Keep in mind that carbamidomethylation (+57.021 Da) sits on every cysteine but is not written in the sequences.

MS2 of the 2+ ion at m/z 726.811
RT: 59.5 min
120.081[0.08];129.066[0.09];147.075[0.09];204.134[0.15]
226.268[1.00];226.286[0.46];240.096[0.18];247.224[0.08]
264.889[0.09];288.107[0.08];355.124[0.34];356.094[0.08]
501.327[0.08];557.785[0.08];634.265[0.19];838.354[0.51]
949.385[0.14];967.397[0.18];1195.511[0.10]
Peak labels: imm(F) 120.081, y2+ 204.134, b2-H2O+ 240.096, b3-H2O+ 355.124, y6+ 634.265, y8+ 838.354, y9-H2O+ 949.385, y9+ 967.397, y11+ 1195.511
Top hit: EQDLEGFGDEEGK - 90%
Molecular formula: C60H89N15O27 | Calculated monoisotopic mass: 1451.6052 Da | Bond coverage: 5 of 12 | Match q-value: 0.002 | Species: Chlamydomonas reinhardtii | Observed mass: 1451.607 Da

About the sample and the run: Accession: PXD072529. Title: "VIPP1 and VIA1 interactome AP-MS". The study's record names Synechocystis sp. PCC 6803 and Chlamydomonas reinhardtii. The sample: extract: co-immunoprecipitation eluate, in-gel trypsin digest. Peptides were generated by digestion with trypsin. Ion dissociation was performed by HCD.